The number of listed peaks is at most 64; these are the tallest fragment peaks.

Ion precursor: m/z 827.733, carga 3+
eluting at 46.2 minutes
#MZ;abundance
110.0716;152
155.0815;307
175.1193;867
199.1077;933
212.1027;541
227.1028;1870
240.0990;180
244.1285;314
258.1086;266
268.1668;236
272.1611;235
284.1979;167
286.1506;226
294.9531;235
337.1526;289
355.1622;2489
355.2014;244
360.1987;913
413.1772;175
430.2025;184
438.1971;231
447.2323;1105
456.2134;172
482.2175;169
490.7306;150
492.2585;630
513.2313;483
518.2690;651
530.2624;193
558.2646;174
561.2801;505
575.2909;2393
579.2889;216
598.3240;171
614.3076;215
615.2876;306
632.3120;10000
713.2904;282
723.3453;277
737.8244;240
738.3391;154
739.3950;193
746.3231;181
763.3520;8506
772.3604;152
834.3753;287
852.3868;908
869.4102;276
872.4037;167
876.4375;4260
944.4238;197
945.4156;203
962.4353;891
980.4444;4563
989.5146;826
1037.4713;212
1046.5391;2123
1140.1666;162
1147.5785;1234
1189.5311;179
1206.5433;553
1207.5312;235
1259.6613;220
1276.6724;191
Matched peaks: 110.0716 -> immonium H, 155.0815 -> b2, 175.1193 -> y1, 199.1077 -> internal-PE-CO, 227.1028 -> internal-PE, 240.0990 -> internal-EQ-H2O, 258.1086 -> internal-EQ, 268.1668 -> b3, 272.1611 -> internal-TGL, 284.1979 -> internal-GLL, 286.1506 -> y3-NH3, 337.1526 -> internal-EQP-H2O, 355.1622 -> internal-EQP, 355.2014 -> b4, 360.1987 -> y4, 430.2025 -> y5-NH3, 447.2323 -> y5, 456.2134 -> internal-PEQT, 482.2175 -> b10-NH3++, 490.7306 -> b10++, 492.2585 -> b5, 513.2313 -> internal-PEQTG, 518.2690 -> y6, 558.2646 -> y7-NH3, 561.2801 -> b6-H2O, 575.2909 -> y7, 579.2889 -> b6, 614.3076 -> y8-H2O, 615.2876 -> y8-NH3, 632.3120 -> y8, 723.3453 -> b8, 737.8244 -> b15-H2O++, 746.3231 -> y9-NH3, 763.3520 -> y9, 834.3753 -> b9-H2O, 852.3868 -> b9, 876.4375 -> y10, 962.4353 -> b10-H2O, 980.4444 -> b10, 989.5146 -> y11, 1046.5391 -> y12, 1147.5785 -> y13, 1206.5433 -> b12
Best match: PGLSHSGSEQPEQTGLLMGGASGGAR, 0.99
Modified residues: none; Elemental formula: C101H165N33O38S; Calculated monoisotopic mass: 2480.1714 Da; Backbone bonds with an ion: 20 of 25; Protein match: Basal cell adhesion molecule (BCAM, P50895); Location: 593-618; Species: Homo sapiens; Measured neutral mass: 2480.177 Da; Order not fixed by the main ion series: P1-G2, G7-S8, P11-E12, G23-A25

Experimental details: Biological source: Homo sapiens. Fragment ions were generated by HCD.